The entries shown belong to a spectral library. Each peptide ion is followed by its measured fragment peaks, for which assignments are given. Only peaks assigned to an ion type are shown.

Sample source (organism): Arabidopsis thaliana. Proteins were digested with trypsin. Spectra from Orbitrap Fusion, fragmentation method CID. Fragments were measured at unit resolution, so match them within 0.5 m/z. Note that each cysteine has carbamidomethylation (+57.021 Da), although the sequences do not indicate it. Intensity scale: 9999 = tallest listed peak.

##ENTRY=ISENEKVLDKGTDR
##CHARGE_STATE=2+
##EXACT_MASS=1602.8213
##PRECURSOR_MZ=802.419
|| m/z || Intensität || Zuordnung ||
|| 573.31 || 3370 || b5+ ||
|| 576.32 || 9999 || y5+ ||
|| 577.31 || 2678 || y5+ iso1 ||
|| 691.27 || 4578 || y6+ ||
|| 793.29 || 9487 || prec-H2O++ ||
|| 903.29 || 2194 || y8+ ||
|| 1028.74 || 3528 || b9+ ||
|| 1156.58 || 2334 || b10+ ||
END
How sure: firm, 99%